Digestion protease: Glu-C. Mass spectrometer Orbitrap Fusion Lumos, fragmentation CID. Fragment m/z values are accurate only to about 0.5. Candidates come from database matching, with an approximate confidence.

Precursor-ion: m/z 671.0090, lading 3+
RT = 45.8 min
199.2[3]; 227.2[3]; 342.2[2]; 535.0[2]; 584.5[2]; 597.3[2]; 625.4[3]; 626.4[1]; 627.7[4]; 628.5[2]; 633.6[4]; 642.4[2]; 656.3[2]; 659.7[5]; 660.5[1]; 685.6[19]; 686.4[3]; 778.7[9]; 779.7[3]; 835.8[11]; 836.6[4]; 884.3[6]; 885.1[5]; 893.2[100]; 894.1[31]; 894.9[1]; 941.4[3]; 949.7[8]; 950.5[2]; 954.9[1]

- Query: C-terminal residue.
  E (glutamate).

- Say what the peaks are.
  [(535.0, "y9^2+"), (685.6, "y12^2+"), (778.7, "y13^2+"), (835.8, "y14^2+"), (893.2, "y15^2+"), (949.7, "y16^2+"), (633.6, "y16^3+"), (227.2, "b2"), (342.2, "b3"), (642.4, "b5"), (625.4, "b5-NH3"), (199.2, "a2"), (626.4, "b5-NH3 iso1")]

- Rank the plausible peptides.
  LLDNWDSVTSTFSKLRE
Assignment confidence: high, 99%

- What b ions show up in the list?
  b2, b3 and b5.

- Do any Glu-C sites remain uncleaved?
  No missed cleavages.